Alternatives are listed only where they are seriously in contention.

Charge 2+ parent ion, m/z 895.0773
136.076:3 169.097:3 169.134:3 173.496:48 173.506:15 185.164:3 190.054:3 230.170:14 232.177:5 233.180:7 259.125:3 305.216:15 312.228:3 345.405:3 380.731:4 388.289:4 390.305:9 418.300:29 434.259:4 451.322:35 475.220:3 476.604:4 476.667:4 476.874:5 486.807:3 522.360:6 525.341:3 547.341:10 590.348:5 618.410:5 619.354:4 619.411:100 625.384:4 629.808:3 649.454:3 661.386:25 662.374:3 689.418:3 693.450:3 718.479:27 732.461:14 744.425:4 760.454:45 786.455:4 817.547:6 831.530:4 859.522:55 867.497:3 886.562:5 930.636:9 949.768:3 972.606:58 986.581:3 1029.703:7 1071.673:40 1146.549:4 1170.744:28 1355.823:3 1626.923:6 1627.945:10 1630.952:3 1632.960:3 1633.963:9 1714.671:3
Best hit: [TMTpro]-IENVVLVVPAK[TMTpro] 0.99
Modified residues: a TMTpro tag on the N-terminus and a TMTpro tag on K11
Elemental formula: C71[13C]14H147N15[15N]4O21
Error: +1.7 ppm
Matched intensity: 70%
Protein match: Xaa-Pro aminopeptidase 1 (Xpnpep1, Q6P1B1)
Position in protein: 536-546
Species: Mus musculus
Observed mass: 1788.140 Da
Stretches of unproven order: none
Assigned peaks:
136.076 3 unknown
169.097 3 internal-PA
169.134 3 unknown
173.496 48 unknown
173.506 15 unknown
185.164 3 unknown
190.054 3 unknown
230.170 14 unknown
232.177 5 unknown
233.180 7 unknown
259.125 3 unknown
305.216 15 tag ion
312.228 3 internal-VVL
345.405 3 unknown
380.731 4 unknown
388.289 4 unknown
390.305 9 a1
418.300 29 b1
434.259 4 unknown
451.322 35 y1
475.220 3 unknown
476.604 4 unknown
476.667 4 unknown
476.874 5 unknown
486.807 3 unknown
522.360 6 y2
525.341 3 unknown
547.341 10 b2
590.348 5 unknown
618.410 5 unknown
619.354 4 unknown
619.411 100 y3
625.384 4 unknown
629.808 3 unknown
649.454 3 unknown
661.386 25 b3
662.374 3 unknown
689.418 3 unknown
693.450 3 unknown
718.479 27 y4
732.461 14 a4
744.425 4 unknown
760.454 45 b4
786.455 4 unknown
817.547 6 y5
831.530 4 a5
859.522 55 b5
867.497 3 unknown
886.562 5 p-NH3^2
930.636 9 y6
949.768 3 unknown
972.606 58 b6
986.581 3 unknown
1029.703 7 y7
1071.673 40 b7
1146.549 4 unknown
1170.744 28 b8
1355.823 3 unknown
1626.923 6 unknown
1627.945 10 unknown
1630.952 3 unknown
1632.960 3 unknown
1633.963 9 unknown
1714.671 3 unknown

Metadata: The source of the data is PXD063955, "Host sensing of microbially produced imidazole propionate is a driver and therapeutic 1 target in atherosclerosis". Source species: Mus musculus. The study tests whether the microbial metabolite imidazole propionate (ImP) drives atherosclerosis through the imidazoline-1 receptor in myeloid cells. Mouse bone marrow-derived macrophages and embryonic fibroblasts were treated in vitro with or without ImP (10 µM), with or without the receptor antagonist AGN192403, for 3 h, then analysed by proteomics and phosphoproteomics. Digestion was done with trypsin. The mass spectrometer used was Orbitrap Fusion, with HCD as the fragmentation method.